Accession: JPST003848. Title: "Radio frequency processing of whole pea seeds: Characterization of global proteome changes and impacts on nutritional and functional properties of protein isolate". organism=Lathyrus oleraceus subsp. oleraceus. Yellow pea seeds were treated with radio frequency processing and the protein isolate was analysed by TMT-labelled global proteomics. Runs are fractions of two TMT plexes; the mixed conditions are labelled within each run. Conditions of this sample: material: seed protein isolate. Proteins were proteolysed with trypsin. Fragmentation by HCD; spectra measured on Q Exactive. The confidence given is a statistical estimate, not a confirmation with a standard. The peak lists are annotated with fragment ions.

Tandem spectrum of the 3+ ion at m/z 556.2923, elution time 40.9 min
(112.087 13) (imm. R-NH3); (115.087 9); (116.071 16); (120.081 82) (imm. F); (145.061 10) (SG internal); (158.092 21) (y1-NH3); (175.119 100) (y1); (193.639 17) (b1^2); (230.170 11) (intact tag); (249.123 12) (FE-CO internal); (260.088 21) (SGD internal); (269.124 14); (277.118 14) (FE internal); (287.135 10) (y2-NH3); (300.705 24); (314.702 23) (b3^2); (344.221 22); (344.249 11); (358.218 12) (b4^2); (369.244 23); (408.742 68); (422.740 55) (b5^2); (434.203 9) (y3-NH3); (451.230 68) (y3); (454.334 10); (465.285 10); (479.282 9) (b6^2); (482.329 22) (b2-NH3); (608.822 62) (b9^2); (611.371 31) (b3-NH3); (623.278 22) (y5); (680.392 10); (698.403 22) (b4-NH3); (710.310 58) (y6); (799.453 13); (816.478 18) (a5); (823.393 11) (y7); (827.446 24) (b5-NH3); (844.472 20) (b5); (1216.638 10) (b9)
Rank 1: [TMT6plex]-RLESEISGDFER [80%]; [TMT6plex]-RLESELSGDFER [20%]